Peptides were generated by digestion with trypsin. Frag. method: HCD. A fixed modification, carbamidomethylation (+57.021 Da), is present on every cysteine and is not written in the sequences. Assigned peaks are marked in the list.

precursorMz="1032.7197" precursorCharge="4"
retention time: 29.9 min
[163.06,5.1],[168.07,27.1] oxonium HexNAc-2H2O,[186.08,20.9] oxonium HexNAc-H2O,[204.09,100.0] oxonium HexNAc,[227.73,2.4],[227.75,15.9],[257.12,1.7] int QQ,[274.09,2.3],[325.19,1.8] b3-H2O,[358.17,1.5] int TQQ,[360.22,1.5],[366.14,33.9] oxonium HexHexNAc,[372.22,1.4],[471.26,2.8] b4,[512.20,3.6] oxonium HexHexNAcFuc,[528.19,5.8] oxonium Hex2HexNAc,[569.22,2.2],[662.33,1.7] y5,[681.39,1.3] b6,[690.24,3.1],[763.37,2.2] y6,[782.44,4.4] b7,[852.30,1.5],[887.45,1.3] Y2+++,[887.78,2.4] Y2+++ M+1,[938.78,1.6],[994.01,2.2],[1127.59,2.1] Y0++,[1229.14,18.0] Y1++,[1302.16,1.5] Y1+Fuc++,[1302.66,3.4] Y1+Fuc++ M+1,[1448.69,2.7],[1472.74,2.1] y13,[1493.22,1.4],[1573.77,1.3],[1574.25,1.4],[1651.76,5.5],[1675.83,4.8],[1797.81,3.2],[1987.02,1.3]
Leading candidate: ITQQPLTPASQVNLTCQVQK plus an N-glycan near 1874 Da; its composition is open, probable